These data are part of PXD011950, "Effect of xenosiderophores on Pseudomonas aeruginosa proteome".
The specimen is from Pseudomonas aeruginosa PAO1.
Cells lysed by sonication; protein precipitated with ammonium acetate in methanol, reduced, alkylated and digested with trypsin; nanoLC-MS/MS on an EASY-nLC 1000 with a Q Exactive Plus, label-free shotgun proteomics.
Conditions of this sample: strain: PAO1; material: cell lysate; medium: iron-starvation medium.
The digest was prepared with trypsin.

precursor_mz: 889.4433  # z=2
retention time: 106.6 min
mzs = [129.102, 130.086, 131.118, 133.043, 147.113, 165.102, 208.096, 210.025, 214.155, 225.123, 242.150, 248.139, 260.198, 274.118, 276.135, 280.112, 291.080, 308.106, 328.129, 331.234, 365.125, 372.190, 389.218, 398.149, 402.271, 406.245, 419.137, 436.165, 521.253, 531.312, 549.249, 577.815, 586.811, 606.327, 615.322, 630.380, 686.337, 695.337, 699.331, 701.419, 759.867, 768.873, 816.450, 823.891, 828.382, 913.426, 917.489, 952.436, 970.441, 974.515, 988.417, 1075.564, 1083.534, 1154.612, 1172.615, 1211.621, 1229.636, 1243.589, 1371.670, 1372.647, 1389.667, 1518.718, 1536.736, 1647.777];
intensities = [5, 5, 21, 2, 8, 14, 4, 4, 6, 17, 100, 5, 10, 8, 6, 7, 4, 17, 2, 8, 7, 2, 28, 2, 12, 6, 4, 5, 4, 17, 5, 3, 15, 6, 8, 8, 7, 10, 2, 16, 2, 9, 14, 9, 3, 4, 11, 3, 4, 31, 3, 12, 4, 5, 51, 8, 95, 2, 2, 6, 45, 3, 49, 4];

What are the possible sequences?
IQFC(cam)GPTGTDAVEAALK
Assignment confidence: near certain

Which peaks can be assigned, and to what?
y1: 147.113
y2: 260.198
y3: 331.234
y4: 402.271
y5: 531.312
y6: 630.380
y7: 701.419
y8: 816.450
y9: 917.489
y10: 974.515
y11: 1075.564
y12: 1172.615
y12++: 586.811
y13: 1229.636
y13++: 615.322
y14: 1389.667
y14++: 695.337
y15: 1536.736
y15++: 768.873
b2: 242.150
b3: 389.218
b4: 549.249
y1-H2O: 129.102
y1-NH3: 130.086
y12-H2O: 1154.612
y13-H2O: 1211.621
y14-NH3: 1372.647
y14-H2O++: 686.337
y15-H2O++: 759.867
y16-NH3: 1647.777
y16-H2O++: 823.891
b2-NH3: 225.123
b3-NH3: 372.190
a2: 214.155
a4: 521.253
internal QF-CO: 248.139
internal QF: 276.135
internal FC(cam)-CO: 280.112
internal FC(cam): 308.106
internal FC(cam)G: 365.125
internal QFC(cam): 436.165
immonium C(cam): 133.043